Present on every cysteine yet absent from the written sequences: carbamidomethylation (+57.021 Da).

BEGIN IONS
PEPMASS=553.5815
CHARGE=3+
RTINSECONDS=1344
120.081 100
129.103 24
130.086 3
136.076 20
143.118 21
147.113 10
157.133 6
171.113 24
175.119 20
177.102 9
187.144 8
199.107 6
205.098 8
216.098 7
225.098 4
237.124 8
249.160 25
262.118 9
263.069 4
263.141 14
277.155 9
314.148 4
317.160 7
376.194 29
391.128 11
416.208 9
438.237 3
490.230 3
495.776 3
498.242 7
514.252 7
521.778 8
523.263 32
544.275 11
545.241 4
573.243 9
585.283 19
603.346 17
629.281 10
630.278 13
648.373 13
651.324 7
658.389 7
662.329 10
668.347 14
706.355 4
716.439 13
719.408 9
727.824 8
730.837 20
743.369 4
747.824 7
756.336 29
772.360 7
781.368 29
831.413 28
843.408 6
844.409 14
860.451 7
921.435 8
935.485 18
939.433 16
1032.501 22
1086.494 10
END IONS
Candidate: FGGSSHFGGSSQFGGSR
How sure: 0.99
Modified residues: none | From protein: Uncharacterized protein (PSYICH_LOCUS7431, A0A9P0GA88)
Peak annotations: 120.081 = imm F, 175.119 = y1, 177.102 = a2, 205.098 = b2, 262.118 = b3, 317.160 = y6-H2O^2, 376.194 = y4, 523.263 = y5, 573.243 = b6, 651.324 = y6, 727.824 = y15^2, 747.824 = y16-NH3^2, 756.336 = y16^2, 939.433 = y10, 1086.494 = y11

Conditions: The sample was sourced from Psylliodes chrysocephalus. Sample conditions: material: whole body, adult females (pool of 4). Cleavage enzyme: trypsin. Mass spectrometer Q Exactive, fragmentation HCD.